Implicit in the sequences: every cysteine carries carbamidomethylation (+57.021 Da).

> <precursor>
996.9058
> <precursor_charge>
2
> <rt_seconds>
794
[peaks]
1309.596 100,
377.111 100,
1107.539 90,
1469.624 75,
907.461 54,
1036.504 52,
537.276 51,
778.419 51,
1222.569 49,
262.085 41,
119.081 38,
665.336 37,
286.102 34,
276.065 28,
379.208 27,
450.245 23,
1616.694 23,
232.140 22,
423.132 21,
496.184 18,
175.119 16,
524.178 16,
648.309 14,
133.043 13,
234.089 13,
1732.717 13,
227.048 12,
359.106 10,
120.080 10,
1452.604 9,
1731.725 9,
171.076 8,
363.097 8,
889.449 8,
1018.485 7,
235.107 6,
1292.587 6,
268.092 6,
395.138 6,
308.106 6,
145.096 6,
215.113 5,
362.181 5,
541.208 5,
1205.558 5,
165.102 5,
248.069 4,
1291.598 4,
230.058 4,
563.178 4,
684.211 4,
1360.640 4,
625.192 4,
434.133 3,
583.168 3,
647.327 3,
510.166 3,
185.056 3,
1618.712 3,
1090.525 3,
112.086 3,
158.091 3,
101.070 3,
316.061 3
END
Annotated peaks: 175.12: y1 | 232.14: y2 | 379.21: y3 | 450.25: y4 | 537.28: y5 | 665.34: y6 | 778.42: y7 | 907.46: y8 | 1036.50: y9 | 1107.54: y10 | 1222.57: y11 | 1309.60: y12 | 1469.62: y13 | 1616.69: y14 | 1731.73: y15 | 262.09: b2 | 377.11: b3 | 524.18: b4 | 684.21: b5 | 158.09: y1-NH3 | 215.11: y2-NH3 | 362.18: y3-NH3 | 647.33: y6-H2O | 648.31: y6-NH3 | 889.45: y8-H2O | 1018.49: y9-H2O | 1291.60: y12-H2O | 1452.60: y13-NH3 | 234.09: a2 | 496.18: a4 | 230.06: internal CS-H2O | 248.07: internal CS | 276.07: internal CD | 308.11: internal FC | 363.10: internal CSD | 395.14: internal FCS | 423.13: internal CDF | 434.13: internal CSDA | 510.17: internal DFCS | 101.07: immonium Q | 112.09: immonium R-NH3 | 120.08: immonium F | 133.04: immonium C(cam) | 1732.72: y15 iso1
Peptide call: TCDFCSDAEELQSAFGR
Probability correct: 99%
Modifications: only the fixed ones
Molecular formula: C81H121N23O32S2
Precursor error: -1.0 ppm
Explained intensity: 86%
Bonds covered: 15 of 16
Observed mass: 1991.797 Da

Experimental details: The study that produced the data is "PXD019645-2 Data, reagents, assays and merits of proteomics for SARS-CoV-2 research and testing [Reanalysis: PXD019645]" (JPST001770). The protease here was trypsin. Data were collected on Orbitrap Fusion Lumos.